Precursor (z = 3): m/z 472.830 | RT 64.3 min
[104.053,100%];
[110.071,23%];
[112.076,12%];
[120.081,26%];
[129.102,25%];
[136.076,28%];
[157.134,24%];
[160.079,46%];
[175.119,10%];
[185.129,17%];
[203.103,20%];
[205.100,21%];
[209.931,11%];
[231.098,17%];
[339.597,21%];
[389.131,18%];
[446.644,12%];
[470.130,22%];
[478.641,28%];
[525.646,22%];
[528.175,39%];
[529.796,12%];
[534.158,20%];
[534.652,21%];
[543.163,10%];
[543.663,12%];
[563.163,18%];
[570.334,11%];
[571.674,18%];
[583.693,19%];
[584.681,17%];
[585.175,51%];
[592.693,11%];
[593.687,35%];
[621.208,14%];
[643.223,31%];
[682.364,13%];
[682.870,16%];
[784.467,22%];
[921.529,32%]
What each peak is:
a2: 205.100
immonium M: 104.053
immonium F: 120.081
immonium Y: 136.076
ID: MTEYDC[Carbamidomethyl]EFANV plus a calcium ion in place of two protons (+37.947 Da), site not determined
Match confidence: weak, 40%
Close rivals: other [weak, 60%]
Observed mass: 1415.468 Da

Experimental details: The sample originates from Homo sapiens. Sample conditions: material: aortic valve leaflet; extract: 4 M guanidine hydrochloride extract (core matrisome), deglycosylated. Enzymatic digestion was performed using trypsin. Data were collected with HCD fragmentation on Q Exactive HF.